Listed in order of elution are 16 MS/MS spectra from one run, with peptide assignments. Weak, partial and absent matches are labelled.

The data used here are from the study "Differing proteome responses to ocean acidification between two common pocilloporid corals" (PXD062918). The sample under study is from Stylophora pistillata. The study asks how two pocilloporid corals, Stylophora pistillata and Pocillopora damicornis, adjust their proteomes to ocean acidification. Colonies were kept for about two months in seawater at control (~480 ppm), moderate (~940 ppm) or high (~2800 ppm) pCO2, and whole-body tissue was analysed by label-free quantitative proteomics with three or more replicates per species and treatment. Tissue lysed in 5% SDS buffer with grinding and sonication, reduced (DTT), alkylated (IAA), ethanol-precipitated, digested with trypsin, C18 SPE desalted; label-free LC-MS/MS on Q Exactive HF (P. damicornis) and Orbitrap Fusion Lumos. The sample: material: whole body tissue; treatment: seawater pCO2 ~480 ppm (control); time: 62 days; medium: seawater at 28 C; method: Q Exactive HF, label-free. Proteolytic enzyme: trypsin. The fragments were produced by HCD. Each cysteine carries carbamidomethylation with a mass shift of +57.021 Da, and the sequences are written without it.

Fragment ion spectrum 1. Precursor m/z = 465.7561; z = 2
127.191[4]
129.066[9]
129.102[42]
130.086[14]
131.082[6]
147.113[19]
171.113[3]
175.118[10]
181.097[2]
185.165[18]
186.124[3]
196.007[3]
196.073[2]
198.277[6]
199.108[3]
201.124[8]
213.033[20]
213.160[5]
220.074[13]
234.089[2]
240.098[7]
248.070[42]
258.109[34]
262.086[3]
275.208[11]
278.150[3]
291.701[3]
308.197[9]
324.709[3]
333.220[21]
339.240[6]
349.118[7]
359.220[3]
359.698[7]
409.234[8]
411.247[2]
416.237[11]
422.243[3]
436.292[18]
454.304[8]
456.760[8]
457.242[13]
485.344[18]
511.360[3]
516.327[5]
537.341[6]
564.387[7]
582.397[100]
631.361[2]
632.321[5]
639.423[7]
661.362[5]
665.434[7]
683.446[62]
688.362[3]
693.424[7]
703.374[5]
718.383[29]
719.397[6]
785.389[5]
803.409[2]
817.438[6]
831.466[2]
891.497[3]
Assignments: y1 (147.113), y2 (275.208), y4 (485.344), y5 (582.397), y5 2+ (291.701), y6 (683.446), y7 2+ (422.243), b2 (248.070), b3 (349.118), y1-H2O (129.102), y1-NH3 (130.086), y6-H2O (665.434), y6-H2O 2+ (333.220), a2 (220.074), p-NH3 2+ (457.242), internal-TP-CO (171.113), internal-TP-H2O (181.097), internal-TP (199.108), internal-CT-CO (234.089), internal-CT (262.086), internal-PPI (308.197), internal-PIK (339.240), internal-PPIK (436.292)
Peptide: SCTPPIKK
Est. probability: 0.95
Not ruled out: none
Calculated mass: 929.5004 Da; Bonds covered: 6 of 7; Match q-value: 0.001; From protein: Hemicentin-1 (HMCN1, A0A2B4SVU9); Order not fixed by the main ion series: P5-I6

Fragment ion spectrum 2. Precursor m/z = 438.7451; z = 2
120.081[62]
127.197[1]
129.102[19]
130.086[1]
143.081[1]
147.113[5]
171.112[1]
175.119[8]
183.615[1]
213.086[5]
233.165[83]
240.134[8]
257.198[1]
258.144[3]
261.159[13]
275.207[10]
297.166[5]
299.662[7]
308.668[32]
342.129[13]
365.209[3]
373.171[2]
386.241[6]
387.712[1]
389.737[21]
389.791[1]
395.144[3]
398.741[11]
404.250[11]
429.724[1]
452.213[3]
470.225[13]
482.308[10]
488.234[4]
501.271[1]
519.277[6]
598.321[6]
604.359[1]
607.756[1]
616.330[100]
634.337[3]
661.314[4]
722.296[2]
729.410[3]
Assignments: y1 (147.113), y2 (275.207), y3 (404.250), y4 (519.277), y5 (616.330), y5 2+ (308.668), y6 (729.410), y6 2+ (365.209), b2 (261.159), y1-H2O (129.102), y1-NH3 (130.086), y2-H2O (257.198), y3-H2O (386.241), y4-H2O (501.271), y5-H2O (598.321), y5-H2O 2+ (299.662), a2 (233.165), internal-PD (213.086), internal-EK-H2O (240.134), internal-EK (258.144), internal-PDE (342.129), internal-DEK (373.171), internal-PDEK (470.225), immonium F (120.081)
Peptide: FLPDEKK
Est. probability: 0.95
Not ruled out: none
Calculated mass: 875.4753 Da; Bonds covered: 6 of 6; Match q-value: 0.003; From protein: Mechanosensory protein 2 (mec-2, A0A2B4SGD3); Order not fixed by the main ion series: none

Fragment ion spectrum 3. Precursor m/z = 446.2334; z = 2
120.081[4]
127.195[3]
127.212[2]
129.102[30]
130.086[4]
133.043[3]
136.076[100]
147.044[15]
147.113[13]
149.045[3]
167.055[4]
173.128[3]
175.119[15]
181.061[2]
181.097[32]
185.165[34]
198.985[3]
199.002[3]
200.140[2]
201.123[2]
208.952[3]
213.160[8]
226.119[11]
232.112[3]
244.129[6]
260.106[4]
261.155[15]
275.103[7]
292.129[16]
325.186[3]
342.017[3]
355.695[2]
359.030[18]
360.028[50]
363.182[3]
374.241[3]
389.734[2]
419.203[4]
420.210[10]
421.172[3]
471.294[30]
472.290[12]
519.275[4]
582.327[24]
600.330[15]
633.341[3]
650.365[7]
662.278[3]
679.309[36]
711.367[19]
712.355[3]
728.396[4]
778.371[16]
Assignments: y1 (147.113), y4 (420.210), y5 (519.275), y6 (679.309), y7 (778.371), b2 (213.160), y1-H2O (129.102), y1-NH3 (130.086), y6-NH3 (662.278), a2 (185.165), internal-VGS-H2O (226.119), internal-VGS (244.129), immonium C(cam) (133.043)
Peptide: IVCVGSEK
Est. probability: 0.90
Not ruled out: LVCGISDK (prob. 0.05)
Calculated mass: 890.4532 Da; Bonds covered: 5 of 7; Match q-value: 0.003; From protein: Serine/threonine-protein phosphatase CPPED1 (CPPED1, A0A2B4SP60); Order not fixed by the main ion series: G5-E7

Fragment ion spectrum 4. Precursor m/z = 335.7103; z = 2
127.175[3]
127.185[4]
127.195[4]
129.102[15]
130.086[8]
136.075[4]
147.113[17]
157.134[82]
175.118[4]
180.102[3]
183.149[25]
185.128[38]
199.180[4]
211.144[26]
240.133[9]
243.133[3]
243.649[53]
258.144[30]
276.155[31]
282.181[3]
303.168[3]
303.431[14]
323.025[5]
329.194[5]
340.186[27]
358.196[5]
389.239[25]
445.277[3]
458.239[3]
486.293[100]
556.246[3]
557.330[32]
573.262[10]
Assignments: no assignments
Peptide: unknown

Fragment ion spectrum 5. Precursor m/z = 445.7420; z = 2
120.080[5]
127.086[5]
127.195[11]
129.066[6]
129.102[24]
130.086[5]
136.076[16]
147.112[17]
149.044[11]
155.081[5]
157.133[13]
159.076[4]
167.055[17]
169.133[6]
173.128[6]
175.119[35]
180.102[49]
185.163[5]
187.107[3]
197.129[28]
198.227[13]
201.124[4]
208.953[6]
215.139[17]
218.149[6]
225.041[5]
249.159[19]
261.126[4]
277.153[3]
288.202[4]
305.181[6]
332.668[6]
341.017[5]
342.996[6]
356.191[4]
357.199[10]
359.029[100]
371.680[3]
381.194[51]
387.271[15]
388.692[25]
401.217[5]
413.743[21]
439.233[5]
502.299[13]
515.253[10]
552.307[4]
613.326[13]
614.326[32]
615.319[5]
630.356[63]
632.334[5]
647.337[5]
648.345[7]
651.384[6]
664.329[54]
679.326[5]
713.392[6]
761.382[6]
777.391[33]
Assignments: y1 (175.119), y2 (288.202), y3 (387.271), y4 (502.299), y5 (630.356), y6 (777.391), b2 (261.126), y5-NH3 (613.326), y6-CH4SO (713.392), b2-CH4SO (197.129), p-CH4SO 2+ (413.743)
Peptide: LM(ox)QDVIR
Est. probability: 0.75
Not ruled out: M(ox)IENVLR (prob. 0.10); IM(ox)QDLVR (prob. 0.05)

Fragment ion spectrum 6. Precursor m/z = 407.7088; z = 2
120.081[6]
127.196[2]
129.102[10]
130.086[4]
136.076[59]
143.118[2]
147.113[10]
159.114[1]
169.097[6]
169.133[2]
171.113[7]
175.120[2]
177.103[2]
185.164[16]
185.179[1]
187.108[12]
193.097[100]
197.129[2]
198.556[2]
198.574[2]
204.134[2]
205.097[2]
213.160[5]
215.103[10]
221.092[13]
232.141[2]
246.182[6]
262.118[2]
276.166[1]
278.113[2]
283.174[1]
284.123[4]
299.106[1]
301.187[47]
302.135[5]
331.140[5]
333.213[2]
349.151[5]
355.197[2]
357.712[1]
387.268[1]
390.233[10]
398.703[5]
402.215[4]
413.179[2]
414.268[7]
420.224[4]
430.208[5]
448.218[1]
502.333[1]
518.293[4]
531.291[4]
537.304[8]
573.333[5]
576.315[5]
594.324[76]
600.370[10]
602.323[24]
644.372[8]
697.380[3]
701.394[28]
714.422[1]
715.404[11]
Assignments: y1 (147.113), y2 (246.182), y3 (333.213), y4 (390.233), y5 (537.304), y6 (594.324), b2 (221.092), b3 (278.113), y1-H2O (129.102), y1-NH3 (130.086), y4-NH3 2+ (187.108), y6-H2O (576.315), a2 (193.097), p-H2O 2+ (398.703), internal-GF-CO (177.103), internal-GF (205.097), internal-GFG (262.118), internal-GFGS (349.151), immonium F (120.081), immonium Y (136.076)
Peptide: GYGFGSVK
Est. probability: 0.90
Not ruled out: none
Calculated mass: 813.4021 Da; Bonds covered: 6 of 7; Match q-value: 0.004; From protein: Voltage-dependent anion-selective channel protein 2 (VDAC2, A0A2B4RHR9); Order not fixed by the main ion series: G1-Y2

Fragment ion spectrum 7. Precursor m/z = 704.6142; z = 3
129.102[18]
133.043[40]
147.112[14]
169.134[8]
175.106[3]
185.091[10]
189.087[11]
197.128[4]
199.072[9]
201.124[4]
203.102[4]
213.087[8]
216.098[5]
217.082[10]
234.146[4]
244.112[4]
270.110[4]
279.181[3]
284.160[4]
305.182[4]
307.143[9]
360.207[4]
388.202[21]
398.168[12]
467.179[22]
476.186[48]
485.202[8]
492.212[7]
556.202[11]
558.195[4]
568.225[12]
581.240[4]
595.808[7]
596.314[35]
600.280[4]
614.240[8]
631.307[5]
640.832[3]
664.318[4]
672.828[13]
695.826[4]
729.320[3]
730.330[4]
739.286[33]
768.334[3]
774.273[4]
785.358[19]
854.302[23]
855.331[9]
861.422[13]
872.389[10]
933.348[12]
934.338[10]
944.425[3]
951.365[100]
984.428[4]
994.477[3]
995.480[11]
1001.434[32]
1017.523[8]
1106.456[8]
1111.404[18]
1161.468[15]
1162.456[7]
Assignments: no assignments
Peptide: no peptide assigned

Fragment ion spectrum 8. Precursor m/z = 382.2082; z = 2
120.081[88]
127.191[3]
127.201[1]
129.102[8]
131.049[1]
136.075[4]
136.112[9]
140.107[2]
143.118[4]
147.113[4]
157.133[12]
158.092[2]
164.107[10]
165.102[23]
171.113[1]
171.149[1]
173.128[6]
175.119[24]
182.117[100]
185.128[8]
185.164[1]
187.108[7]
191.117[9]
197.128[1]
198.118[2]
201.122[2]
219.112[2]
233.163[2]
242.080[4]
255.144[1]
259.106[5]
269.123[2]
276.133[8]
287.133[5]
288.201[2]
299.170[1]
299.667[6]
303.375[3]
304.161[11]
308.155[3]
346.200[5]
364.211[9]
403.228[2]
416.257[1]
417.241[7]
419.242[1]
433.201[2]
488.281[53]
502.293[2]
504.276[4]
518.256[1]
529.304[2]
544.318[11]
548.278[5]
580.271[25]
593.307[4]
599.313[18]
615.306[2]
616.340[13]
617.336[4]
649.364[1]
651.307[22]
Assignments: no assignments
Peptide: unassigned

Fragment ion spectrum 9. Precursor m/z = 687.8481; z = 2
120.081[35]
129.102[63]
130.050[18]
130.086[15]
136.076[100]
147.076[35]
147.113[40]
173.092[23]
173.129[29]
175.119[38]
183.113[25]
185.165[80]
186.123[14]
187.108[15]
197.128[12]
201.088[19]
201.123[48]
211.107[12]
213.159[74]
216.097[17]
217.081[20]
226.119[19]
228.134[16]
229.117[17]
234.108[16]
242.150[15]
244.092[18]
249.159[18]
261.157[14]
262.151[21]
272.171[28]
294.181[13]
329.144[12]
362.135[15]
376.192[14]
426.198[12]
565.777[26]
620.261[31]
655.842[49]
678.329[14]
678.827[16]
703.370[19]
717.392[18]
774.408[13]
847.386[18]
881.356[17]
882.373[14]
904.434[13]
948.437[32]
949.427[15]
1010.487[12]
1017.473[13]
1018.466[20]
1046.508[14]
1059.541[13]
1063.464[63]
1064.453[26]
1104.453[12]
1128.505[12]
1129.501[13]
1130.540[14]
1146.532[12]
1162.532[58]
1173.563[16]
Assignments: no assignments
Peptide: unassigned

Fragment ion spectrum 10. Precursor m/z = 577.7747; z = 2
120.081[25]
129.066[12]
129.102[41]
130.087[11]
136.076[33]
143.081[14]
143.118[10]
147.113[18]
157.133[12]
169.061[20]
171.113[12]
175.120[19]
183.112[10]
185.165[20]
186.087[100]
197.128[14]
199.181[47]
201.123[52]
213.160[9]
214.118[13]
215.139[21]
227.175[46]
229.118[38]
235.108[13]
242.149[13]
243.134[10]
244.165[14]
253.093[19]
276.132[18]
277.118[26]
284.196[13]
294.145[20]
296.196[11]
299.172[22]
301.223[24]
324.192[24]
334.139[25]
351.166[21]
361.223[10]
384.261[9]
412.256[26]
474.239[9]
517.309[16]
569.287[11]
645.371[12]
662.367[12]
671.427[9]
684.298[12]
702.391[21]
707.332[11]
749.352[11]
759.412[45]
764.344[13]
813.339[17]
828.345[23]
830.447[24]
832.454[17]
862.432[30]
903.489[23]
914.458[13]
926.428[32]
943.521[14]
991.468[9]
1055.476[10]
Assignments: y1 (147.113), y2 (294.145), y5 (684.298), y6 (813.339), y7 (926.428), y8 (1055.476), b2 (229.118), y1-H2O (129.102), y1-NH3 (130.087), y2-NH3 (277.118), y5-NH3 2+ (334.139), y7-CH4SO (862.432), y8-CH4SO (991.468), b3-H2O (324.192), a2 (201.123), immonium F (120.081)
Peptide: VELEDQFM(ox)K
Est. probability: 0.95
Not ruled out: none
Calculated mass: 1153.5325 Da; Bonds covered: 6 of 8; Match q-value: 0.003; From protein: Protein NDRG1 (NDRG1, A0A2B4RJG7); Order not fixed by the main ion series: D5-F7

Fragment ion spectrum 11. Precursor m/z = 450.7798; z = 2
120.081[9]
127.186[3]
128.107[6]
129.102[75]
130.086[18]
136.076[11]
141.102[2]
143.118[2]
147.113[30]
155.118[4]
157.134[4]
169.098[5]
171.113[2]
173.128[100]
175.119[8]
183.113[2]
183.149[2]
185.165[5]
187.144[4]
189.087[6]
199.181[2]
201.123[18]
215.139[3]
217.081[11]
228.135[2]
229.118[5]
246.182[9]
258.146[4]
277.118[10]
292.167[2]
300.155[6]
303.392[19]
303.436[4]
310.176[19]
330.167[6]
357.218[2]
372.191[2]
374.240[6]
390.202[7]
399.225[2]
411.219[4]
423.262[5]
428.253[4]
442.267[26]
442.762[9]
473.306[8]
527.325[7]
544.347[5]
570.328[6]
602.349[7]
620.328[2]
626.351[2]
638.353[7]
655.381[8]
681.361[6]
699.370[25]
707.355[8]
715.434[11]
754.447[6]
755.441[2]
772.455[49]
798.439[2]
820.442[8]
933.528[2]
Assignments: y1 (147.113), y4 (374.240), y5 (473.306), y6 (544.347), y8 (772.455), b3 (357.218), b4 (428.253), b5 (527.325), b8 (754.447), y1-H2O (129.102), y1-NH3 (130.086), y2-NH3 (201.123), y8-NH3 (755.441), b4-NH3 (411.219), p-NH3 2+ (442.267), internal-AVG (228.135), internal-DIA (300.155), internal-DIAV (399.225)
Peptide: KDIAVGVAK
Est. probability: 0.65
Not ruled out: KIDAQVVK (prob. 0.05)

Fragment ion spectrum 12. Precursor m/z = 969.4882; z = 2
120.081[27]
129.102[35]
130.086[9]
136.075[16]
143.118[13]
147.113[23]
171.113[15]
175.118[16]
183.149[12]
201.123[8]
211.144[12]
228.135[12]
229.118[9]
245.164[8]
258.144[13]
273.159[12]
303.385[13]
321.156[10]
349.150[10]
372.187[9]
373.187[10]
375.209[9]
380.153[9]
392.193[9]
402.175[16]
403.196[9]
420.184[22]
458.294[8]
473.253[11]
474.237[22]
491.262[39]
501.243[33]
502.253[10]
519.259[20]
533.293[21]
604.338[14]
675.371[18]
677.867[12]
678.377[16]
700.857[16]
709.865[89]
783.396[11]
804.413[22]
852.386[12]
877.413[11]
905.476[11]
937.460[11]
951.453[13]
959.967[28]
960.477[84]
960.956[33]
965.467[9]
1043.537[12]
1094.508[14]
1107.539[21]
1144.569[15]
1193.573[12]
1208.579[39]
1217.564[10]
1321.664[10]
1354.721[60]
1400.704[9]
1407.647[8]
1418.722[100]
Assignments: no assignments
Peptide: no confident match

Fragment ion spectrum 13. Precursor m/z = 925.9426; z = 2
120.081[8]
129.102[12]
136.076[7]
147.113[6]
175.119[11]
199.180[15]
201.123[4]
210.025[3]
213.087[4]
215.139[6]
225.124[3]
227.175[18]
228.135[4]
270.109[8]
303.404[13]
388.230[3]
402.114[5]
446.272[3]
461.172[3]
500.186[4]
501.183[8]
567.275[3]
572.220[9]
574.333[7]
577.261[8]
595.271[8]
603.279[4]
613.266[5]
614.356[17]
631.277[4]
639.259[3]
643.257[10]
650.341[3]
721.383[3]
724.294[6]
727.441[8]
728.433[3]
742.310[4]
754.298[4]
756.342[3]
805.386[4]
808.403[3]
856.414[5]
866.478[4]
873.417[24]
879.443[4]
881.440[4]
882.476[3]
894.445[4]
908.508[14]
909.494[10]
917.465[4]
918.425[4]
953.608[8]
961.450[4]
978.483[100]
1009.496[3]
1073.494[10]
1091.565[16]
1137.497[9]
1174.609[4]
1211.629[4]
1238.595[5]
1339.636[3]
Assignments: no assignments
Peptide: not identified

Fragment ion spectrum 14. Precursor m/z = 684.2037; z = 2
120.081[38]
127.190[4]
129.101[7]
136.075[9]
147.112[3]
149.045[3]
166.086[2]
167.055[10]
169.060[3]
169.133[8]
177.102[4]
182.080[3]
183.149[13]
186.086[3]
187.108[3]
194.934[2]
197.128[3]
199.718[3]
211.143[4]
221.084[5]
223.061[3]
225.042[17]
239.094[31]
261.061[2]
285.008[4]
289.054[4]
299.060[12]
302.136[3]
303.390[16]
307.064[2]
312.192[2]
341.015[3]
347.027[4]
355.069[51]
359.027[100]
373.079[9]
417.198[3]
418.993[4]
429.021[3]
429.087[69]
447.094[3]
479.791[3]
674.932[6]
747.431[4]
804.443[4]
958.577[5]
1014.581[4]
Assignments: no assignments
Peptide: no confident match

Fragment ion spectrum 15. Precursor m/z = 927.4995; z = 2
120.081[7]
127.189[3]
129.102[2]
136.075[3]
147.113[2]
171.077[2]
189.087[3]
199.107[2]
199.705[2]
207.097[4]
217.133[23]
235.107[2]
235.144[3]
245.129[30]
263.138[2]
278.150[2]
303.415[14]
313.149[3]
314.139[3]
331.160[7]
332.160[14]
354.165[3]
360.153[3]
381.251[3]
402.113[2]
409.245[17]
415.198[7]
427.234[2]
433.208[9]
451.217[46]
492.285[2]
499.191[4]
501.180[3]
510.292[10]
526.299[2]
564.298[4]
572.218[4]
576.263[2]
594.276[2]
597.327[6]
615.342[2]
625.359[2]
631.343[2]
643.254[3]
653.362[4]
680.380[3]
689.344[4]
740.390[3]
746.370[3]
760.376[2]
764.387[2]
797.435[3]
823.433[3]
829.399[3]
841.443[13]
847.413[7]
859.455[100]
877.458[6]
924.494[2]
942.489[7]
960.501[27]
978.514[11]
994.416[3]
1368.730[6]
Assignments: no assignments
Peptide: no confident match

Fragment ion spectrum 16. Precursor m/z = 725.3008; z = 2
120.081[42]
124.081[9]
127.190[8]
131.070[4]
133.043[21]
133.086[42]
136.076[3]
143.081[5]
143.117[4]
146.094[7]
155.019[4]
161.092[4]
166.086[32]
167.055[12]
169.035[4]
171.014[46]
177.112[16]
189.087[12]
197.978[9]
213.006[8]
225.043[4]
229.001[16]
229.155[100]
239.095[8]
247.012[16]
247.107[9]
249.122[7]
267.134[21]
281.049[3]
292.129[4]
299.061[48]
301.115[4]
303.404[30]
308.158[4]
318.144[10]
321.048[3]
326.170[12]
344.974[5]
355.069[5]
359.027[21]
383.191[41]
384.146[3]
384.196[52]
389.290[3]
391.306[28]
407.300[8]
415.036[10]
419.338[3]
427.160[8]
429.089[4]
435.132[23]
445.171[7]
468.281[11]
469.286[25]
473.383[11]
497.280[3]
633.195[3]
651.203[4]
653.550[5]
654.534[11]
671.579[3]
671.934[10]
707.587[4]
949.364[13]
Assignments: no assignments
Peptide: not identified